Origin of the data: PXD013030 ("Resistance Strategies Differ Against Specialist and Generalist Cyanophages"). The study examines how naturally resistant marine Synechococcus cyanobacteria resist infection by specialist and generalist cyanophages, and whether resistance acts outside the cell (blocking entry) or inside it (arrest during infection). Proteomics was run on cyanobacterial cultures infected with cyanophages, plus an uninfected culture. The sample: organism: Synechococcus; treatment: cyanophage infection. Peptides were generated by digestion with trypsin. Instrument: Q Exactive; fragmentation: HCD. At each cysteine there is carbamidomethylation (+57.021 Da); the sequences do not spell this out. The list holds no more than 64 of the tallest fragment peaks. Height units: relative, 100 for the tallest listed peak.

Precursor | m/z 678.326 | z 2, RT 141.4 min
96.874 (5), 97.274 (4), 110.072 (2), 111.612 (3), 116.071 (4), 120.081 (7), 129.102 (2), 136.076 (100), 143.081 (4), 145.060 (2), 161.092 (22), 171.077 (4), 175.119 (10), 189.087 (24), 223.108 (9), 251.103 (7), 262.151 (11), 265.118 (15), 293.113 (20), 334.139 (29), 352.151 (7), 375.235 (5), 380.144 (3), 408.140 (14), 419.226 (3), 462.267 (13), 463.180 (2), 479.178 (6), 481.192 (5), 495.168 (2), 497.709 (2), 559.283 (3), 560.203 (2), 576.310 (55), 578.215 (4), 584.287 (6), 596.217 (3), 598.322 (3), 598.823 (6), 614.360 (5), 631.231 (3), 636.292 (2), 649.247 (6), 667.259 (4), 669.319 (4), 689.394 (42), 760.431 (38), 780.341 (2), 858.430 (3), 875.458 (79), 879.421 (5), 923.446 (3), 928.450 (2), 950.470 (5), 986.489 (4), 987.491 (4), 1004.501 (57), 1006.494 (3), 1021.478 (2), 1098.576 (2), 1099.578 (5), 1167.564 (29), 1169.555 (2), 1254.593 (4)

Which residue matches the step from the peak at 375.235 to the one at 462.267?
The step is 87.032; serine (S) has residue mass 87.032 and matches it.

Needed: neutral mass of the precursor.
1354.637 Da; that is (m/z − 1.00728) times 2.

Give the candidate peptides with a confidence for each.
TSYEDAINSLSR
How sure: very strong, 99%
Also possible: none found

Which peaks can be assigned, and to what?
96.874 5 none
97.274 4 none
110.072 2 none
111.612 3 none
116.071 4 none
120.081 7 none
129.102 2 none
136.076 100 Y immonium
143.081 4 none
145.060 2 none
161.092 22 a2
171.077 4 b2-H2O
175.119 10 y1
189.087 24 b2
223.108 9 int SY-CO
251.103 7 int SY
262.151 11 y2
265.118 15 int YE-CO
293.113 20 int YE
334.139 29 b3-H2O
352.151 7 b3
375.235 5 y3
380.144 3 int SYE
408.140 14 int YED
419.226 3 none
462.267 13 y4
463.180 2 b4-H2O
479.178 6 int YEDA
481.192 5 b4
495.168 2 none
497.709 2 none
559.283 3 y5-NH3
560.203 2 none
576.310 55 y5
578.215 4 none
584.287 6 y10(2+)
596.217 3 b5
598.322 3 none
598.823 6 none
614.360 5 none
631.231 3 none
636.292 2 none
649.247 6 b6-H2O
667.259 4 b6
669.319 4 parent-H2O(2+)
689.394 42 y6
760.431 38 y7
780.341 2 b7
858.430 3 y8-NH3
875.458 79 y8
879.421 5 none
923.446 3 none
928.450 2 none
950.470 5 none
986.489 4 y9-H2O
987.491 4 y9-H2O M+1
1004.501 57 y9
1006.494 3 none
1021.478 2 none
1098.576 2 none
1099.578 5 none
1167.564 29 y10
1169.555 2 none
1254.593 4 y11

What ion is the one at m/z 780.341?
Assignment for m/z 780.341: b7, i.e. the first 7 residues (TSYEDAI), charge 1+.

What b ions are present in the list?
b2, b3, b4, b5, b6 and b7.